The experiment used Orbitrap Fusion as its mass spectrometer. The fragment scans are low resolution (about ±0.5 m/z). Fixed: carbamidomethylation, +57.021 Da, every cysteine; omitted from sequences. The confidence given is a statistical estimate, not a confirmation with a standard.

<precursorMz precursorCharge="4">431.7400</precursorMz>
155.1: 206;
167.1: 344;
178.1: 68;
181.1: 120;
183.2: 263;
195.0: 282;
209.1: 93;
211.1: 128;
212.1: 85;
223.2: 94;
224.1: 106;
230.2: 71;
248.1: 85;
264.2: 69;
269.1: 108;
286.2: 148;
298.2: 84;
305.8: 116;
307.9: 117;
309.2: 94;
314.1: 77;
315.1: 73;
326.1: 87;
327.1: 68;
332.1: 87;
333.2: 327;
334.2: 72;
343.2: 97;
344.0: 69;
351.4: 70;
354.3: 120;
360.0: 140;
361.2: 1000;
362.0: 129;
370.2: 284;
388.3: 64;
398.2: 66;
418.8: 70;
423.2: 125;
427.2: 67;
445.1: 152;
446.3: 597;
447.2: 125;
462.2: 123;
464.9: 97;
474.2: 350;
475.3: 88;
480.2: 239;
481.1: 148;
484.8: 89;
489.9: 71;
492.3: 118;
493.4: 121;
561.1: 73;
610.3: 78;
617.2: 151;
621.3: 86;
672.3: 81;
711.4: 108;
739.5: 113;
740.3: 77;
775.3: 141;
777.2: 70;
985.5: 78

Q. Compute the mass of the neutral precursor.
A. 1722.931 Da. Working: subtract the proton mass 1.00728 from the m/z, then multiply by 4.

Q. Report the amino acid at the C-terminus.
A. Lysine [K].

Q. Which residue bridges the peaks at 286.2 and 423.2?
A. gap=137.0; residue=histidine (H); residue mass=137.1

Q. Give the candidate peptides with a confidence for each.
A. R[Label:13C(6)15N(4)]GHIK[Label:13C(6)15N(2)]EPLGTHGHMK[Label:13C(6)15N(2)] (confidence 99%)

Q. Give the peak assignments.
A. y1 = 155.1, y2 = 286.2, y3 = 423.2, y4 = 480.2, y5 = 617.2, y7 = 775.3, y7^2+ = 388.3, y9 = 985.5, y9^2+ = 493.4, b2 = 224.1, b3 = 361.2, b3^2+ = 181.1, b4 = 474.2, b5 = 610.3, b5^2+ = 305.8, b6 = 739.5, b7^2+ = 418.8, y2-NH3 = 269.1, y4-H2O = 462.2, b3-H2O = 343.2, a3 = 333.2, b6^2+ or b10^3+ = 370.2, precursor-H2O^4+ = 427.2, b3 iso1 = 362.0